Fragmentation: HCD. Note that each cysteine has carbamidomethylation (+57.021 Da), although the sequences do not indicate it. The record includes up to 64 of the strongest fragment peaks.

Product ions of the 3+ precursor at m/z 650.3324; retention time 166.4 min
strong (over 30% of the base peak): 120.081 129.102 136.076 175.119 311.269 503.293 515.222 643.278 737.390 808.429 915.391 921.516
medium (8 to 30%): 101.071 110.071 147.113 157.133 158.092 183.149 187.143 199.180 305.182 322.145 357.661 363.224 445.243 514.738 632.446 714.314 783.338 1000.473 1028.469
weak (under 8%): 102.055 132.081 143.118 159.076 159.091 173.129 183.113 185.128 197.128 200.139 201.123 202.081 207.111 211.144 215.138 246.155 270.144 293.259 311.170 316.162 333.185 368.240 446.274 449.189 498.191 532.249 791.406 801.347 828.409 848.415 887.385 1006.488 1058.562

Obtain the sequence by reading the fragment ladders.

The neutral mass calculated from the precursor m/z 650.3324 and charge 3+ is 1947.975 Da.

The y-ion series, read from the C-terminus, with a start of 19.018 (water plus a proton):
y1 175.119: +156.101 = R
y2 246.155: +71.036 = A
y3 333.185: +87.030 = S
y4 446.274: +113.089 = L/I
y5 503.293: +57.019 = G
y7 737.390: +234.097 = a gap consistent with A + Y, or F + S, or H + P
y8 808.429: +71.039 = A
y9 921.516: +113.087 = L/I
Final y -> MH+: 1027.47 = residues left unassigned

In the b series, reading runs from the N-terminus and begins at a proton (1.007):
b(n) 515.222: +514.215 = residues left unassigned
b(n) 643.278: +128.056 = Q
b(n) 714.314: +71.036 = A
b(n) 801.347: +87.033 = S
b(n) 915.391: +114.044 = N
b(n) 1028.469: +113.078 = L/I

Result: [gap 514.215]QASNLLA[gap 234.097]GLSAR, incomplete where a mass is shown. L = Leu or Ile.

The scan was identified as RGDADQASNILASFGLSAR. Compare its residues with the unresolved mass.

Gap 514.215 -> RGDAD (514.214)
Gap 234.097 -> SF (234.100)
The whole peptide comes to 1947.976 Da, against 1947.975 measured.

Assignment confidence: near certain, 99%
Marked peaks: imm(Q) = 101.071; imm(F) = 120.081; internal LA-CO = 157.133; y1-NH3 = 158.092; internal AS = 159.076; internal LS-CO = 173.129; y1 = 175.119; internal LS-H2O = 183.113; internal LA = 185.128; internal LS = 201.123; internal SN = 202.081; y2 = 246.155; y3-NH3 = 316.162; b6(2+) = 322.145; y3 = 333.185; b7(2+) = 357.661; y4 = 446.274; b9-H2O(2+) = 449.189; b5-NH3 = 498.191; y5 = 503.293; b10(2+) = 514.738; b5 = 515.222; b6 = 643.278; b7 = 714.314; y7 = 737.390; b8-H2O = 783.338; y8-NH3 = 791.406; b8 = 801.347; y8 = 808.429; b9 = 915.391; y9 = 921.516; a10 = 1000.473; b10 = 1028.469